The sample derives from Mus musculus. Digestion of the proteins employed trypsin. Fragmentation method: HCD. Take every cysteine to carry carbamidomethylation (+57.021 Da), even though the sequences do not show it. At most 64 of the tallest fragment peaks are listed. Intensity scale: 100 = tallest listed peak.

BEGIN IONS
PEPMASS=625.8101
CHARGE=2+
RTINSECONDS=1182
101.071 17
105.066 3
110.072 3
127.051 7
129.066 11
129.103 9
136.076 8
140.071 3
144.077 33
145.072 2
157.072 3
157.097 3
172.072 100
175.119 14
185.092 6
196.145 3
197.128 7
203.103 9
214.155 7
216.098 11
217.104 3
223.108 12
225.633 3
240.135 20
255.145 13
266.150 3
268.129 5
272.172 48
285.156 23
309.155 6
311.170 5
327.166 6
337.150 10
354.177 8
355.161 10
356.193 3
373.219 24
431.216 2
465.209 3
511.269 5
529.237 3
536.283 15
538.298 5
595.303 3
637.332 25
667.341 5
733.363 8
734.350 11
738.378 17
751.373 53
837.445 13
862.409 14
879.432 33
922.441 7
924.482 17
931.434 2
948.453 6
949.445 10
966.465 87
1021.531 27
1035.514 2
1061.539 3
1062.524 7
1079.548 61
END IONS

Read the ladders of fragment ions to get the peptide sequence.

Precursor (2+) at m/z 625.8101: neutral mass 1249.606 Da.

From a start of water plus a proton (19.018), the y ions read from the C-terminal end:
y1 175.119: +156.101 = R
y2 272.172: +97.053 = P
y3 373.219: +101.047 = T
y4 536.283: +163.064 = Y
y5 637.332: +101.049 = T
y6 751.373: +114.041 = N
y7 879.432: +128.059 = Q
y8 966.465: +87.033 = S
y9 1079.548: +113.083 = L/I
Last y -> MH+ (whole peptide): 171.06 = a gap that fits G + N (order open)

For the b series, read from the N-terminus and start from a proton (1.007):
b(n) 172.072: +171.065 = a gap that fits G + N (order open)
b(n) 285.156: +113.084 = L/I

Partial sequence: [171.065]LSQNTYTPR. L stands for leucine or isoleucine, which have the same mass.

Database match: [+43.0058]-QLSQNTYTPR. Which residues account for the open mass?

171.065 Da is [+43.0058]-Q, whose residues add up to 171.064.
Peptide mass: 1249.605 Da (calculated).

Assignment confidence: high
Peak labels:
- 101.071: Q immonium
- 136.076: Y immonium
- 144.077: a1
- 172.072: b1
- 175.119: y1
- 216.098: internal SQ
- 255.145: y2-NH3
- 268.129: b2-NH3
- 272.172: y2
- 285.156: b2
- 354.177: b3-H2O
- 355.161: b3-NH3
- 356.193: y3-NH3
- 373.219: y3
- 431.216: y7-H2O^2
- 536.283: y4
- 637.332: y5
- 733.363: y6-H2O
- 734.350: y6-NH3
- 751.373: y6
- 862.409: y7-NH3
- 879.432: y7
- 948.453: y8-H2O
- 949.445: y8-NH3
- 966.465: y8
- 1061.539: y9-H2O
- 1062.524: y9-NH3
- 1079.548: y9